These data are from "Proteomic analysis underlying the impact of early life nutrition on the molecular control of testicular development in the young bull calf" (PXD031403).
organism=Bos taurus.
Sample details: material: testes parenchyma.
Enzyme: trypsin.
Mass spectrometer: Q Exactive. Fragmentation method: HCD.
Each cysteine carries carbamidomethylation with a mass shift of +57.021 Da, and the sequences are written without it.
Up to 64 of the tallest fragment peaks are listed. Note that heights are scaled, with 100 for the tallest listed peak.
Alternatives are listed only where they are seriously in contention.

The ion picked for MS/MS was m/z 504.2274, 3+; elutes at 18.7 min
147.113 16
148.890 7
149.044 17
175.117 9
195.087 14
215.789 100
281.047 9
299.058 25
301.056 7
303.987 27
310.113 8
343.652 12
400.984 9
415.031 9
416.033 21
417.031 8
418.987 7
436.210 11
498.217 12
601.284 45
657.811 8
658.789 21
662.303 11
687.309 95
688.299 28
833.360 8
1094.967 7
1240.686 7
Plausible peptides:
* HGDGYRYPESSSR [confident, 99%]
Formula: C63H91N21O23 | Calculated mass: 1509.6597 Da | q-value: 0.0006 | Source protein: RNA helicase (DDX42, A0ABI0NXS3) | Position in protein: 839-851 | Taxon: Bos taurus | Order not fixed by the main ion series: G4-R6, P8-E9
Annotated peaks: 687.309 y12²⁺ | 601.284 y10²⁺ | 658.789 y11²⁺ | 195.087 b2 | 498.217 p-H2O³⁺ | 343.652 b6²⁺ | 436.210 y4 | 662.303 y6 | 175.117 y1 | 310.113 b3